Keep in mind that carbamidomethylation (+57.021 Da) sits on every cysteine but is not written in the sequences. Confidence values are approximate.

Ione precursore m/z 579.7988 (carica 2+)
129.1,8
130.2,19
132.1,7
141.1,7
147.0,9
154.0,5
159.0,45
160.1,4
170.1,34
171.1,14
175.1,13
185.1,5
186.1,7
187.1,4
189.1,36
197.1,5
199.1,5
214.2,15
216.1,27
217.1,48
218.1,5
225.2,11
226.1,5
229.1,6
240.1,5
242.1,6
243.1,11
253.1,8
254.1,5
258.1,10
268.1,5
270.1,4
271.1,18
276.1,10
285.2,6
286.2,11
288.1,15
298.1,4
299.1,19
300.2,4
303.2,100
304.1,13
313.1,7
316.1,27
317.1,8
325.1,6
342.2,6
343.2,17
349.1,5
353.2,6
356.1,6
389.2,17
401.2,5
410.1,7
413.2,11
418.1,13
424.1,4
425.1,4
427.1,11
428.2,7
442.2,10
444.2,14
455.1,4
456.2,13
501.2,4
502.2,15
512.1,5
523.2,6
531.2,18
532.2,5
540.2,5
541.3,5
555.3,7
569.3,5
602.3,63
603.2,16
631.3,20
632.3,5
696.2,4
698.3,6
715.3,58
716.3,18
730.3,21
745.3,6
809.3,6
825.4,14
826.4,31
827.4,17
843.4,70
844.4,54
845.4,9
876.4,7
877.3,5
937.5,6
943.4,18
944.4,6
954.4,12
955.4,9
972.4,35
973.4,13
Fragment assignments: {"y1": 175.1, "y2": 303.2, "y3": 418.1, "y4": 531.2, "y5": 602.3, "y6": 715.3, "y7": 843.4, "y8": 972.4, "b2": 316.1, "b3": 444.2, "y2-H2O": 285.2, "y3-NH3": 401.2, "y7-H2O": 825.4, "y7-NH3": 826.4, "y8-H2O": 954.4, "b2-H2O": 298.1, "b3-NH3": 427.1, "b4-NH3": 540.2, "a2": 288.1, "y4 13C": 532.2, "y5 13C": 603.2, "y6 13C": 716.3, "y7-NH3 13C": 827.4, "y8 13C": 973.4}
Proposed peptide: WEQLALDQR (0.99)
Modified residues: none; Matched intensity: 41%; Bonds covered: 8 of 8; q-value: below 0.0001

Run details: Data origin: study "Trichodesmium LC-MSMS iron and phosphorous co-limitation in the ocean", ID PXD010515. The sample comes from Trichodesmium erythraeum IMS101. The sample: strain: IMS101. Digestion enzyme: trypsin. Instrument = Orbitrap Fusion. Fragments were measured at unit resolution, so match them within 0.5 m/z.